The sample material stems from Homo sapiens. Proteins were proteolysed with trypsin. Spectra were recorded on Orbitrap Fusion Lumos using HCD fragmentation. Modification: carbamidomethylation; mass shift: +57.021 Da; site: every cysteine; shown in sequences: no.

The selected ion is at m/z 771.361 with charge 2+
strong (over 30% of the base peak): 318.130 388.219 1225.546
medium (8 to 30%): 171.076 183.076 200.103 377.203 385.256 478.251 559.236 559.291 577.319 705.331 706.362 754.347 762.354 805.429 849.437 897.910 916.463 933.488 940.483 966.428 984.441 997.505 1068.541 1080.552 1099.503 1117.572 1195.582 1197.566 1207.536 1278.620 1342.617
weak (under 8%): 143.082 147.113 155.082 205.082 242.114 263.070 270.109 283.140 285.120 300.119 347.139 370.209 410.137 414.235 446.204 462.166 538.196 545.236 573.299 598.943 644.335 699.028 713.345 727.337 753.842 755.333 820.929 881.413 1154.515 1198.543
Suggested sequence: AQM[Oxidation]DFQVEVTTEK [0.99]
Monoisotopic mass: 1540.7079 Da
Matched intensity: 35%
Bonds covered: 10 of 12
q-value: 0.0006
Protein match: Inter-alpha-trypsin inhibitor heavy chain H3 (ITIH3, Q06033)
Residues: 718-730
Precursor neutral mass: 1540.707 Da
Termini: one end was not made by the enzyme
Matched peaks: y1 at 147.113, y3 at 377.203, y4 at 478.251, y5 at 577.319, y6 at 706.362, y7 at 805.429, y8 at 933.488, y9 at 1080.552, y10 at 1195.582, y11 at 1342.617, b2 at 200.103, b3 at 347.139, b4 at 462.166, y8-NH3 at 916.463, y11-CH4SO at 1278.620, b2-NH3 at 183.076, b3-CH4SO at 283.140, b5-CH4SO at 545.236, p-H2O^2 at 762.354, internal-M[Oxidation]DF at 410.137, internal-QM[Oxidation]DF at 538.196